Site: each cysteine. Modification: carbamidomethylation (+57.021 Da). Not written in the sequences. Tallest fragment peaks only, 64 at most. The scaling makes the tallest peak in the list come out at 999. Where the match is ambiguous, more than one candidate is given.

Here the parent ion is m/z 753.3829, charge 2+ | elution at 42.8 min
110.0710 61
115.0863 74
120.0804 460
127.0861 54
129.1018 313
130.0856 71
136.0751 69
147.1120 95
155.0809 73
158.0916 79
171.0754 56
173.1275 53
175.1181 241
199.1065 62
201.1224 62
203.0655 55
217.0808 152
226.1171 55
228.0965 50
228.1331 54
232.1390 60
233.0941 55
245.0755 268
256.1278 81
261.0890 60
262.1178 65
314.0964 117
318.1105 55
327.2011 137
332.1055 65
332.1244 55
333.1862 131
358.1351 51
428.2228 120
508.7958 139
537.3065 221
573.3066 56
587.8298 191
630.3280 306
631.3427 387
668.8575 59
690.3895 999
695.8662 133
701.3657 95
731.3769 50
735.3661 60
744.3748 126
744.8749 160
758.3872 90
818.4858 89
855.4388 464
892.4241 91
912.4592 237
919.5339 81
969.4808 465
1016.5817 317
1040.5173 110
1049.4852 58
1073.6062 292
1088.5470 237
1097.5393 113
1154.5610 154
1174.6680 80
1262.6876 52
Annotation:
175.1181	y1 +R
232.1390	y2 +G
333.1862	y3 +T
690.3895	y6 +PFI
818.4858	y7 +K
919.5339	y8 +T
1016.5817	y9 +P
508.7958	y9(2+)
1073.6062	y10 +G
537.3065	y10(2+)
587.8298	y11(2+) +T
631.3427	y12(2+) +S
695.8662	y13(2+) +E
245.0755	b2 +DE
332.1055	b3 +S
158.0916	y1-17
314.0964	b3-18
217.0808	a2
744.3748	parent-18(2+)
127.0861	int. GP-28
155.0809	int. GP
199.1065	int. PT
256.1278	int. TGP
327.2011	int. PTK
120.0804	F immonium
744.8749	parent-18(2+) isotope
Ranking:
1. DESTGPTKPFITGR: very strong, 99%
Mods: none | Monoisotopic mass: 1504.7522 Da | Precursor mass error: -0.6 ppm | Backbone bonds with an ion: 11 of 13 | Source protein: Scinderin like a (scinla, A0A671V506) | Location: 343-356 | Organism: Sparus aurata | Precursor neutral mass: 1504.751 Da | Order not fixed by the main ion series: P9-I11

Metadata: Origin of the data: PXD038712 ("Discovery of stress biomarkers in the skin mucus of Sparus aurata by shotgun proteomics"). Sample species: Sparus aurata. The protease used was trypsin. Note that the instrument was Q Exactive.